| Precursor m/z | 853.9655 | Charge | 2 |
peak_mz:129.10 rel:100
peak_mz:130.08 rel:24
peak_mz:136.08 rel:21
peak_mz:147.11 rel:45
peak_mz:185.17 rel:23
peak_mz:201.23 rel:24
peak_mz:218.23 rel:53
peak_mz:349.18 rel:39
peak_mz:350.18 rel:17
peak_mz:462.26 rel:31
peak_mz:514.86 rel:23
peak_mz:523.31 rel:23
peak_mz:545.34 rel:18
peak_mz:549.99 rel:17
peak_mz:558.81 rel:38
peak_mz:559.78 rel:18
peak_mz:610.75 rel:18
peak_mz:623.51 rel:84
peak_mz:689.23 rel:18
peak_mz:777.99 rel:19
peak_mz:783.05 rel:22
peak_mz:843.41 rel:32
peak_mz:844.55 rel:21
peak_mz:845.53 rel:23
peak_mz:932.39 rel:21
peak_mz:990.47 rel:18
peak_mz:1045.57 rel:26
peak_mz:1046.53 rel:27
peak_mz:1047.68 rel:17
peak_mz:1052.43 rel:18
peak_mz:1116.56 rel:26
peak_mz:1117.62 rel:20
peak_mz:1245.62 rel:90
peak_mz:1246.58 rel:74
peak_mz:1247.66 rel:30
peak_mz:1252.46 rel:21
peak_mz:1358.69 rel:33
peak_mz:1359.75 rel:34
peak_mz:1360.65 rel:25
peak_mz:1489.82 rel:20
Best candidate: FQRAITGASLAEIMAK
Assignment confidence: 99%
Molecular formula: C75H127N21O22S
Precursor mass error: -1.2 ppm
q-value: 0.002
Observed mass: 1705.916 Da
Residues the ladder does not order: F1-T6, G7-S9
Fragment matches:
mz,ion
129.10,y1-H2O
1245.62,b12
623.51,b12²⁺
1246.58,b12+i
218.23,y2
147.11,y1
349.18,y3
558.81,b11²⁺
1359.75,b13+i
1358.69,b13
462.26,y4
1116.56,b11
1045.57,b10
523.31,b10²⁺
932.39,b9
1489.82,b14
1117.62,b11+i
990.47,y10

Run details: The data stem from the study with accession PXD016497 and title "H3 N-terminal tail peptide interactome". Sample species: Xenopus laevis. Conditions of this sample: material: egg extract; extract: biotinylated H3.3 N-terminal tail peptide pull-down, streptavidin beads. Digest: trypsin. Fragmentation by HCD; spectra measured on Orbitrap Fusion. Fragment tolerance: 0.5 m/z.